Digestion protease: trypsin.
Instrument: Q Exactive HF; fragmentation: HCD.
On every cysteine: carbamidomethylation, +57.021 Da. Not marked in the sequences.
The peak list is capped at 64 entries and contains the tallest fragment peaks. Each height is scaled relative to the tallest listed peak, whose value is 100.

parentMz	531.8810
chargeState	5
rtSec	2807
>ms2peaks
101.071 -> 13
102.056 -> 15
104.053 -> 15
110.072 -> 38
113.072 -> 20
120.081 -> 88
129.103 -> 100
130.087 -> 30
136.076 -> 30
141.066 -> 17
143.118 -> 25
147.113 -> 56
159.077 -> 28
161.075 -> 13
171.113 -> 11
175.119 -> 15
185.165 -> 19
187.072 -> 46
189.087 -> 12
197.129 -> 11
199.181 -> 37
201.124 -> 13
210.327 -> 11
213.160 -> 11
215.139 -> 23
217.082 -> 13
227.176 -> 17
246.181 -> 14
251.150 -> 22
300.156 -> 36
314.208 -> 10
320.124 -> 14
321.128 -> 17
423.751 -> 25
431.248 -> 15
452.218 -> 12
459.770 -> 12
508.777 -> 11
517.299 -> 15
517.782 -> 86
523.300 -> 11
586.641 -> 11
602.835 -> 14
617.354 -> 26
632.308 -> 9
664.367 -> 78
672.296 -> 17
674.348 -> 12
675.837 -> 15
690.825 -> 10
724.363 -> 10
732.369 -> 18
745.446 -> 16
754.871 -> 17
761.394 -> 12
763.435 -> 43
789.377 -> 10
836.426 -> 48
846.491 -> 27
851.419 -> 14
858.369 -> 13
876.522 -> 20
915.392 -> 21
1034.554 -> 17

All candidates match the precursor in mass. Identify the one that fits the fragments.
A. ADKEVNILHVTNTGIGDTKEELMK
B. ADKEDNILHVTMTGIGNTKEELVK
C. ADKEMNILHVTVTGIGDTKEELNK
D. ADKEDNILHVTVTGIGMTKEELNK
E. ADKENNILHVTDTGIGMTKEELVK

E, sequence ADKENNILHVTDTGIGMTKEELVK.

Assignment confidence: 0.99
Identified fragments: 102.056 = E immonium | 104.053 = M immonium | 110.072 = H immonium | 129.103 = y1-H2O | 130.087 = y1-NH3 | 147.113 = y1 | 159.077 = a2 | 187.072 = b2 | 246.181 = y2 | 423.751 = y7++ | 508.777 = y9-H2O++ | 517.782 = y9++ | 586.641 = y16+++ | 602.835 = y11++ | 617.354 = y5 | 672.296 = b6 | 675.837 = b12++ | 745.446 = y6 | 754.871 = b14++ | 761.394 = y14++ | 846.491 = y7 | 1034.554 = y9